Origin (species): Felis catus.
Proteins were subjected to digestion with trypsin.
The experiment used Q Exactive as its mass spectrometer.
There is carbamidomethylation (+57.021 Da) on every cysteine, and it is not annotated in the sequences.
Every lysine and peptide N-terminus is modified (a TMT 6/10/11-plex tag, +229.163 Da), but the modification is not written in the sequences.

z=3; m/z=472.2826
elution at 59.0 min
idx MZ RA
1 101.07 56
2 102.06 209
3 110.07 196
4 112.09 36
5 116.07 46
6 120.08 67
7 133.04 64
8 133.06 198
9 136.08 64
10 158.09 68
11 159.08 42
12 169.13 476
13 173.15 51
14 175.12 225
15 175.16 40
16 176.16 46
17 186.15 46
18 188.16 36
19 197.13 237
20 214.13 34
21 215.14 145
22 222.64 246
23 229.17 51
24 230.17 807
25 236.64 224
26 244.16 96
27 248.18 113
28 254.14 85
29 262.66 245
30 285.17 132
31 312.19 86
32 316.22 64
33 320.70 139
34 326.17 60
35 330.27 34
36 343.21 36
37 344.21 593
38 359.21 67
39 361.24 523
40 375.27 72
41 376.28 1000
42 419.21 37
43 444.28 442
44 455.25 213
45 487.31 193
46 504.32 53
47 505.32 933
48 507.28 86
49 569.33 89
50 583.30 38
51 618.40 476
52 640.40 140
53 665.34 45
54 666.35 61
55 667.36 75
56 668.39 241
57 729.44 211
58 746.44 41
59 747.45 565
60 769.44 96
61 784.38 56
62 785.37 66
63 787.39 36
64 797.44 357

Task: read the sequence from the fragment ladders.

With a charge of 3+, the precursor at m/z 472.2826 amounts to 1413.826 Da as a neutral molecule.

For the y series, read from the C-terminus and start from water plus a proton (19.018):
y1 376.28: +357.26 = K(+229.16)
y2 505.32: +129.04 = E
y3 618.40: +113.08 = L/I
y4 747.45: +129.05 = E
Remaining mass between the last y ion and MH+: 667.38 = residues left unassigned

b-ion series, N-terminus onward, starting at 1.007 (a proton):
b1 344.21: +343.20 = N with the terminal +229.16
b3 569.33: +225.12 = a gap consistent with P + Q
b4 668.39: +99.06 = V
b5 797.44: +129.05 = E
The gap from the last b ion to the whole peptide (MH+, less water) is 599.38, which corresponds to residues left unassigned

So far the sequence reads N[gap 225.12]VELEK, with masses in place of the unread parts. Mass does not tell L from I, so L stands for either.

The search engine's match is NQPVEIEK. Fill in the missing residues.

Gap 225.12 -> QP (225.111)
The peptide's calculated mass is 1413.823 Da.

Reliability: 0.99
Marked peaks:
- y1, 376.28
- y2, 505.32
- y3, 618.40
- y4, 747.45
- b1, 344.21
- b3, 569.33
- b4, 668.39
- b5, 797.44
- y2-H2O, 487.31
- y2-H2O^2+, 244.16
- y4-H2O, 729.44
- b2-NH3, 455.25
- a1, 316.22
- a2, 444.28
- a4, 640.40
- a5, 769.44
- internal PV-CO, 169.13
- internal PV, 197.13
- immonium Q, 101.07
- immonium E, 102.06
- tag ion, 230.17